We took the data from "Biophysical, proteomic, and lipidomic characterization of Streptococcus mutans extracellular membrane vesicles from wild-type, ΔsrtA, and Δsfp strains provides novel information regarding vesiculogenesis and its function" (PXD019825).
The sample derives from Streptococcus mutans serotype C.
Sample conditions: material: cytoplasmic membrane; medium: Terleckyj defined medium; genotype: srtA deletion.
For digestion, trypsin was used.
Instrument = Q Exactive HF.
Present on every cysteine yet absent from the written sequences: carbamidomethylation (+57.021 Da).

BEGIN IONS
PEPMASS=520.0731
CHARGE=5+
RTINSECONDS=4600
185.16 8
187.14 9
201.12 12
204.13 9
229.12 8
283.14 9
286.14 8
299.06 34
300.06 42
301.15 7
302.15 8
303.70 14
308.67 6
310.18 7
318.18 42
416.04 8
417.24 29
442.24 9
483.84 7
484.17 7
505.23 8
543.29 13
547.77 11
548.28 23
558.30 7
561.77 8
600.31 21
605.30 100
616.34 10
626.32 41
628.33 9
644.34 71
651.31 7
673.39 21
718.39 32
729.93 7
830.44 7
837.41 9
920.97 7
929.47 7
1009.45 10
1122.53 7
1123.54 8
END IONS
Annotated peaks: 204.13 (y2 +GK) | 318.18 (y3 +N) | 417.24 (y4 +V) | 548.28 (y5 +M) | 605.30 (y6 +G) | 718.39 (y7 +L) | 442.24 (b4) | 543.29 (b5 +T) | 644.34 (b6 +T) | 929.47 (b9 +IDG) | 301.15 (y3-NH3) | 626.32 (b6-H2O) | 616.34 (a6) | 201.12 (internal ID-CO) | 229.12 (internal ID) | 286.14 (internal IDG) | 302.15 (internal LGM)
Candidate: AVRDTTIDGLDIHKDDILGMVNGK
Confidence: 90%
Alternatives: n/a
Elemental formula: C110H186N32O38S | Mass error: -1.4 ppm | Protein: DAK2 domain-containing protein (IGS65_006665, A0AAX1K0X4) | Location: 459-482 | Species: Streptococcus mutans | Observed mass: 2595.329 Da | Residues whose order the peaks leave open: A1-D4, I7-G9, L10-I17, G23-K24